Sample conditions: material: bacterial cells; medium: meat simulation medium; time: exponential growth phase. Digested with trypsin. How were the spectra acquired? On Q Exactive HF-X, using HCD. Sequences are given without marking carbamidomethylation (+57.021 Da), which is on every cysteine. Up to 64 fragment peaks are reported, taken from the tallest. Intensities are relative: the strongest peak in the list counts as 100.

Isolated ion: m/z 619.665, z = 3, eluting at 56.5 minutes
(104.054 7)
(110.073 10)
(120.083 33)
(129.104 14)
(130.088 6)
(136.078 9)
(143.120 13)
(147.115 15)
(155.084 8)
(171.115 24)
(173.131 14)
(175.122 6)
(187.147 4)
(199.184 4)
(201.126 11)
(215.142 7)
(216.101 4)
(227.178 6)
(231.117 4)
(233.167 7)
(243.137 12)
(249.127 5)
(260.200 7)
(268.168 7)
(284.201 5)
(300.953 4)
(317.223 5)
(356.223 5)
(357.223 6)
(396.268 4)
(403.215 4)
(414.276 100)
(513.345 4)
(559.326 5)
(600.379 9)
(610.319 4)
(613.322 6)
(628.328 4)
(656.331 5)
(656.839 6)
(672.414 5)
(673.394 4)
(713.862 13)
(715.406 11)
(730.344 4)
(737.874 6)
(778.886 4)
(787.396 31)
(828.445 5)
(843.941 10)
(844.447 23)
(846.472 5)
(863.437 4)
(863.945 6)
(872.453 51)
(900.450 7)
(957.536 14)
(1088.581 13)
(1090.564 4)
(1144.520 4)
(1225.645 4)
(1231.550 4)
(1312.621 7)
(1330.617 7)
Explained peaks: 414.28 [y4], 872.45 [y16^2], 120.08 [imm F], 787.40 [y14^2], 171.12 [b2], 844.45 [y8], 147.12 [y1], 957.54 [y9], 129.10 [y1-H2O], 1088.58 [y10], 713.86 [y13^2], 143.12 [a2], 243.14 [int(LE)], 715.41 [y7], 843.94 [y15^2], 110.07 [imm H], 600.38 [y6], 155.08 [int(PG)], 268.17 [int(PGL)], 215.14 [int(LE-CO)], 260.20 [y2], 900.45 [b8], 104.05 [imm M], 130.09 [y1-NH3], 863.95 [y16-NH3^2], 656.84 [y12^2], 613.32 [y11^2], 284.20 [b3], 317.22 [y3], 778.89 [y14-NH3^2], 396.27 [y4-H2O], 1225.65 [y11], 513.35 [y5]
Matches:
  IGLFNSHMLEDSVPGLK [confident, 99%]
Modified residues: none | Formula: C83H133N21O25S | Monoisotopic mass: 1855.9502 Da | Matched intensity: 75% | Backbone bonds with an ion: 16 of 16 | Measured neutral mass: 1855.973 Da | Order not shown by the fragments: none